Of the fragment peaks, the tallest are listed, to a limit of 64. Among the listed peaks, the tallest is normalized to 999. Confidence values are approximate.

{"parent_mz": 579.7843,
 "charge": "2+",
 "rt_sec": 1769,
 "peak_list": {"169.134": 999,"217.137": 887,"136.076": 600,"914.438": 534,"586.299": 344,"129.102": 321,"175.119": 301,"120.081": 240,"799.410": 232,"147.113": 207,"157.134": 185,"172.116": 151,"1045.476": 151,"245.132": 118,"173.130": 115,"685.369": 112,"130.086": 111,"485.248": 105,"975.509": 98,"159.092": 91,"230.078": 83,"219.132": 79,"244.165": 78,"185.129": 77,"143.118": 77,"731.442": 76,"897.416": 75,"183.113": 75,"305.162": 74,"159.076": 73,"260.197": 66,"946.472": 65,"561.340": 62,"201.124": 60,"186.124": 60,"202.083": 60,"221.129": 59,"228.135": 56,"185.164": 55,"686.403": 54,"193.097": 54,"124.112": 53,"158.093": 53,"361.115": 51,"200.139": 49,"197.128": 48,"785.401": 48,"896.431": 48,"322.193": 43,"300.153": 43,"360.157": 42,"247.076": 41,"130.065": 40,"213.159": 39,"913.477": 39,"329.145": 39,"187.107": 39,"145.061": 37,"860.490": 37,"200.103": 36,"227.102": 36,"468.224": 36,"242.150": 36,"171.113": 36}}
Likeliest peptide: LMDNVTYFR
Probability correct: 99%
Molecular formula: C52H79N13O15S; Monoisotopic mass: 1157.5539 Da; Intensity explained: 54%; Bond coverage: 7 of 8; Measured neutral mass: 1157.554 Da; Stretches of unproven order: Y7-F8
Peaks accounted for: 120.081 = imm. F, 136.076 = imm. Y, 158.093 = y1-NH3, 173.130 = int(VT-CO), 175.119 = y1, 183.113 = int(VT-H2O), 201.124 = int(VT), 202.083 = int(DN-CO), 217.137 = a2, 230.078 = int(DN), 245.132 = b2, 247.076 = int(MD), 305.162 = y2-NH3, 329.145 = int(DNV), 360.157 = b3, 361.115 = int(MDN), 468.224 = y3-NH3, 485.248 = y3, 586.299 = y4, 685.369 = y5, 799.410 = y6, 896.431 = y7-H2O, 897.416 = y7-NH3, 914.438 = y7, 1045.476 = y8

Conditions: The digestion used trypsin. Mass spectrometer: Q Exactive HF. Fragmentation method: HCD.